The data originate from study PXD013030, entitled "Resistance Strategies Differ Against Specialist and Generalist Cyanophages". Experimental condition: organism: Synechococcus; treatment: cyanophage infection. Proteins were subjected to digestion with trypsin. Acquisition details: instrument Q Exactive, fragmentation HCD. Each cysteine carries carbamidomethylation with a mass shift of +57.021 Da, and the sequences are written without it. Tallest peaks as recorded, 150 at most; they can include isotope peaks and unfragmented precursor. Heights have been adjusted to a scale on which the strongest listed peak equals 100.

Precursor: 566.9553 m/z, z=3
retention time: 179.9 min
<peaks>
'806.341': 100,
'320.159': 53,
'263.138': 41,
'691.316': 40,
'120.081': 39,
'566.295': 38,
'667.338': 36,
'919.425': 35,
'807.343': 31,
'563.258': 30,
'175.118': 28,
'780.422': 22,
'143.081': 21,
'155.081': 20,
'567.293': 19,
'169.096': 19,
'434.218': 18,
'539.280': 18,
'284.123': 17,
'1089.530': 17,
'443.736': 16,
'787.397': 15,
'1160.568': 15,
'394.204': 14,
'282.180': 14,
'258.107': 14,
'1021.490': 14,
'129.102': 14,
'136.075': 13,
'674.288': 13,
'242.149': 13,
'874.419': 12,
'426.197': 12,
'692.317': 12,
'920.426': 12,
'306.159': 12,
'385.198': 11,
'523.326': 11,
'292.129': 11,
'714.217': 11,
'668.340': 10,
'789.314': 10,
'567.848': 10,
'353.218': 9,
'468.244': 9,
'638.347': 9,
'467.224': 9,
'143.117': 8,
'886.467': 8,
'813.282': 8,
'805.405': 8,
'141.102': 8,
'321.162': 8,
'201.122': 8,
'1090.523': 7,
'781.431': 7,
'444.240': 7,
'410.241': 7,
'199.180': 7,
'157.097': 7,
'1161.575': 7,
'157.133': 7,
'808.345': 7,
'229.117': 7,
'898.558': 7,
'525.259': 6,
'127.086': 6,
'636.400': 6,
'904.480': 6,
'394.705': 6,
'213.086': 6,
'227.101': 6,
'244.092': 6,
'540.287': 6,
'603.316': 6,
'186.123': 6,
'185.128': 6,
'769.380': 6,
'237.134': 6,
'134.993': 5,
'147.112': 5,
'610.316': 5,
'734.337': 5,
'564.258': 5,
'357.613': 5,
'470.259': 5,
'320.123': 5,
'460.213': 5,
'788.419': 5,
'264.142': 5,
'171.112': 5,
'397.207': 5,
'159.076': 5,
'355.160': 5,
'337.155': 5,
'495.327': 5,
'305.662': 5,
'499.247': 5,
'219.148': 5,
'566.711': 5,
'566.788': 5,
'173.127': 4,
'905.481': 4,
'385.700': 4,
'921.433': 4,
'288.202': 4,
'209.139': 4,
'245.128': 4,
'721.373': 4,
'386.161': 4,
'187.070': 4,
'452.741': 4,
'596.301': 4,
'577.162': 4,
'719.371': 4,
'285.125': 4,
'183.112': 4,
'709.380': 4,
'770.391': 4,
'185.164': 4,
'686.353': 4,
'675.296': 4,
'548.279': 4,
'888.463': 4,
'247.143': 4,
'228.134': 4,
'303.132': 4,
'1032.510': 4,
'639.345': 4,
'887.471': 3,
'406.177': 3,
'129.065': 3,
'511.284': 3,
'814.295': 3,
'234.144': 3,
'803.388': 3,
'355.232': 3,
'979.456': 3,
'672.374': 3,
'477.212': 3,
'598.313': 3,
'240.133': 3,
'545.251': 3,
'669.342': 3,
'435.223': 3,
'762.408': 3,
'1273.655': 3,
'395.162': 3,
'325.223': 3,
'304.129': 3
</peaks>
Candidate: AADPAIAGLIDQEQMR
Probability correct: 0.99
Competing matches: nothing close
Share of listed intensity explained: 53%
Bonds covered: 14 of 15
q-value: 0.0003
Measured neutral mass: 1697.844 Da
Stretches of unproven order: none
Peaks accounted for: 175.118 y1 +R; 306.159 y2 +M; 434.218 y3 +Q; 563.258 y4 +E; 691.316 y5 +Q; 806.341 y6 +D; 919.425 y7 +I; 460.213 y7^2; 1032.510 y8 +L; 1089.530 y9 +G; 1160.568 y10 +A; 1273.655 y11 +I; 721.373 y13^2 +PA; 143.081 b2 +AA; 258.107 b3 +D; 355.160 b4 +P; 426.197 b5 +A; 539.280 b6 +I; 610.316 b7 +A; 667.338 b8 +G; 780.422 b9 +L; 545.251 y4-H2O; 674.288 y5-NH3; 789.314 y6-NH3; 395.162 y6-NH3^2; 805.405 y15-H2O^2; 762.408 b9-H2O; 511.284 a6; 639.345 a8; 129.065 AG internal; 141.102 PA-CO internal; 143.117 GL-CO internal; 157.133 AI-CO internal; 159.076 AD-CO internal; 169.096 PA internal; 171.112 GL internal; 185.128 AI internal; 187.070 AD internal; 201.122 ID-CO internal; 213.086 DP internal; 229.117 ID internal; 242.149 IAG internal; 244.092 DQ internal; 282.180 PAI internal; 284.123 ADP internal; 353.218 PAIA internal; 355.232 IAGL internal; 397.207 DPAI internal; 410.241 PAIAG internal; 470.259 LIDQ internal; 523.326 PAIAGL internal; 285.125 ADP internal+i; 435.223 y3+i; 540.287 b6+i; 564.258 y4+i; 668.340 b8+i; 669.342 b8+2i; 675.296 y5-NH3+i; 692.317 y5+i; 781.431 b9+i; 807.343 y6+i; 808.345 y6+2i; 920.426 y7+i; 921.433 y7+2i; 1161.575 y10+i